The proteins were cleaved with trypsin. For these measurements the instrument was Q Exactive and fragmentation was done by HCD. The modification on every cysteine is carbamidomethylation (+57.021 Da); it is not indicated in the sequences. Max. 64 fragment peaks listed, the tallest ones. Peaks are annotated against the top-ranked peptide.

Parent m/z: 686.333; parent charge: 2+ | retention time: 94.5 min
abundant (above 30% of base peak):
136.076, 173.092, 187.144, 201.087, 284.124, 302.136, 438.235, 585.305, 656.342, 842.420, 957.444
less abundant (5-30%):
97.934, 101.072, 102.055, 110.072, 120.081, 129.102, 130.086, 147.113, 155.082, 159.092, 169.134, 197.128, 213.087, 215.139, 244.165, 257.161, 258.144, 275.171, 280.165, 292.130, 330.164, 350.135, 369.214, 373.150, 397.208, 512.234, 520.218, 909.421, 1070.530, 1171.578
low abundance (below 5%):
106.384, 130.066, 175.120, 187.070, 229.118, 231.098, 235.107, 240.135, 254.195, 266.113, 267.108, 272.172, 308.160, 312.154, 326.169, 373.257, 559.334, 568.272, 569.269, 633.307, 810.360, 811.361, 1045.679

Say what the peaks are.
147.113 (y1 +K), 275.171 (y2 +Q), 438.235 (y3 +Y), 585.305 (y4 +F), 656.342 (y5 +A), 842.420 (y6 +W), 957.444 (y7 +D), 1070.530 (y8 +I), 1171.578 (y9 +T), 201.087 (b2 +AE), 302.136 (b3 +T), 129.102 (y1-18), 130.086 (y1-17), 257.161 (y2-18), 258.144 (y2-17), 568.272 (y4-17), 284.124 (b3-18), 397.208 (b4-18), 512.234 (b5-18), 173.092 (a2), 187.144 (TI-28 internal), 197.128 (TI-18 internal), 213.087 (ET-18 internal), 215.139 (TI internal), 229.118 (ID internal), 231.098 (ET internal), 292.130 (YQ internal), 312.154 (TID-18 internal), 330.164 (TID internal), 373.150 (DWA internal), 520.218 (DWAF internal), 101.072 (imm Q), 102.055 (imm E), 120.081 (imm F), 136.076 (imm Y), 159.092 (imm W)

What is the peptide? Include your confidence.
AETIDWAFYQK
Confidence: 99%
Other possibilities: none found

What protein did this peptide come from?
ATP synthase subunit d, mitochondrial (NEMVEDRAFT_v1g191692, A7SNG9), residues 49 to 59.